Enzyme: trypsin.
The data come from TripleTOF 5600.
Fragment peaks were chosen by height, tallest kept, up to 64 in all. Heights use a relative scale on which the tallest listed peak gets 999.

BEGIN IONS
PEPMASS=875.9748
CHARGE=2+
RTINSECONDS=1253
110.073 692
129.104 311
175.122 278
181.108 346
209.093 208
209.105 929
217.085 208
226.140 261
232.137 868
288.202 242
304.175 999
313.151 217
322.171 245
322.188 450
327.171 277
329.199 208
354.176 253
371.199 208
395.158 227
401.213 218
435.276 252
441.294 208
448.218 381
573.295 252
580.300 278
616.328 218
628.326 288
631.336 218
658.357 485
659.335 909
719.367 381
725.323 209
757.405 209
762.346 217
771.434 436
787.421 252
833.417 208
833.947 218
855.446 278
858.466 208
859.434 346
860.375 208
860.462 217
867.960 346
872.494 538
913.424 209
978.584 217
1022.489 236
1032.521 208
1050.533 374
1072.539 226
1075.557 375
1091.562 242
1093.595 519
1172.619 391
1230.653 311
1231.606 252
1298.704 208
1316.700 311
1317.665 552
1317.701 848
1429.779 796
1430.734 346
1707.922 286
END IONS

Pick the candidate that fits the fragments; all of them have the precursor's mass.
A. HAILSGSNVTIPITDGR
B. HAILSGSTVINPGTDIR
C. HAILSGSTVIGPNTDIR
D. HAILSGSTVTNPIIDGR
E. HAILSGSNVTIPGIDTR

Choose A, HAILSGSNVTIPITDGR. Matching the b and y ions to the spectrum gives 13 for A, 10 for B, 8 for C, 8 for D and 11 for E.

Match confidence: high, 99%
Interpreted peaks: 175.122 is y1; 232.137 is y2; 448.218 is y4; 658.357 is y6; 771.434 is y7; 872.494 is y8; 1172.619 is y11; 1316.700 is y13; 1429.779 is y14; 209.105 is b2; 322.188 is b3; 435.276 is b4; 1093.595 is b11; 855.446 is y8-NH3; 1298.704 is y13-H2O; 304.175 is b3-H2O; 181.108 is a2; 217.085 is internal TD; 110.073 is immonium H